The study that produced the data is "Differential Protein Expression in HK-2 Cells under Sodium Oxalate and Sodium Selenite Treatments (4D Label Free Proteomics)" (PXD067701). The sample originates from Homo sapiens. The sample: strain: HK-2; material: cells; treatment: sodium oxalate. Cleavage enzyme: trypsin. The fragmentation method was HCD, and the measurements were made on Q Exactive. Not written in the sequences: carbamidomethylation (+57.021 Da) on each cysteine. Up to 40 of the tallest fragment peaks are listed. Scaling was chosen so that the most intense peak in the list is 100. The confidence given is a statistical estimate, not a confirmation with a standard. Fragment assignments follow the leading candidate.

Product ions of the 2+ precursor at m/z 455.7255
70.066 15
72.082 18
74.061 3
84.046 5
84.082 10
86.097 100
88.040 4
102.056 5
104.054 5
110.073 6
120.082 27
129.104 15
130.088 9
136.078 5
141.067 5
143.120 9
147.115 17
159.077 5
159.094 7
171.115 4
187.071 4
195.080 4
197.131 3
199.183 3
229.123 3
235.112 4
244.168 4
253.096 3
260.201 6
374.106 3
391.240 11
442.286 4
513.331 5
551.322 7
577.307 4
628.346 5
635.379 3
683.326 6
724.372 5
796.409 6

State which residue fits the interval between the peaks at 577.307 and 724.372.
Between the peaks lies a gap of 147.065, matching phenylalanine (F), for which the residue mass is 147.068.

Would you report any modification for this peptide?
No, none.

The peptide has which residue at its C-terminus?
K, that is, lysine.

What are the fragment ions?
147.115 y1 +K, 391.240 y3 +PF, 577.307 y5 +AD, 724.372 y6 +F, 187.071 b2 +GE, 129.104 y1-H2O, 130.088 y1-NH3, 159.077 a2, 70.066 imm P, 84.046 imm E-H2O, 84.082 imm K-NH3, 88.040 imm D, 102.056 imm E, 120.082 imm F

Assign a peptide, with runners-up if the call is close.
GEFADPFK
Reliability: good, 95%
Also possible: none close

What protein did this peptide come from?
Nuclear pore complex protein Nup155 (NUP155, O75694), residues 1190 to 1197.

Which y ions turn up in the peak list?
y1, y3, y5 and y6.

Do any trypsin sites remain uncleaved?
Missed cleavages: none.

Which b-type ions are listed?
b2.